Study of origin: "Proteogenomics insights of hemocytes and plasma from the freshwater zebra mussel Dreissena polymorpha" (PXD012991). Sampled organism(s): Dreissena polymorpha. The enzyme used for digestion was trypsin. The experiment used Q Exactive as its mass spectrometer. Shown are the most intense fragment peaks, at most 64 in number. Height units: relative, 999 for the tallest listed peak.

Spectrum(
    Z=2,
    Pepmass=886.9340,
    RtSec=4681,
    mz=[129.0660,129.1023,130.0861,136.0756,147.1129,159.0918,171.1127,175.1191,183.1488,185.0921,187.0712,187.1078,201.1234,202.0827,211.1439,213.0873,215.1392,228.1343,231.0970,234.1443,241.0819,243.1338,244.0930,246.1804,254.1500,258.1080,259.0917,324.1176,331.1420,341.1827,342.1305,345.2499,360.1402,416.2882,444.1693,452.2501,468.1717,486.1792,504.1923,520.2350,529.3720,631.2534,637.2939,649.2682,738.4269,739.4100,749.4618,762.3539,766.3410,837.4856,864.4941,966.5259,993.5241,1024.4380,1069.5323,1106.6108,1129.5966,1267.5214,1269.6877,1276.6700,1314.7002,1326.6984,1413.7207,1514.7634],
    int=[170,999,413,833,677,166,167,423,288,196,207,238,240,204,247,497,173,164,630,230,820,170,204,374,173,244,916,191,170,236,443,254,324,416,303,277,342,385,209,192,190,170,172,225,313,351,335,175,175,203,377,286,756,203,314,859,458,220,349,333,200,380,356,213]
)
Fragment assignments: y1 (147.1129) | y2 (246.1804) | y3 (345.2499) | y4 (416.2882) | y5 (529.3720) | y7 (749.4618) | y8 (864.4941) | y9 (993.5241) | y10 (1106.6108) | y11 (1269.6877) | y12 (1326.6984) | y13 (1413.7207) | y14 (1514.7634) | b2 (259.0917) | b3 (360.1402) | b5 (504.1923) | y1-H2O (129.1023) | y1-NH3 (130.0861) | b2-H2O (241.0819) | b3-H2O (342.1305) | b5-H2O (486.1792) | a2 (231.0970) | AV internal (171.1127) | LE-CO internal (215.1392) | LE internal (243.1338) | immonium Y (136.0756)
Match: (+42.01)-SETSGYLEDGYLAVVK 85%; or something unlisted 15%
Calculated monoisotopic mass: 1771.8516 Da
Share of listed intensity explained: 56%
From protein: Annexin (DPMN_098065, A0A9D4R6A9)
Order taken from the database: S1-E2, G10-Y11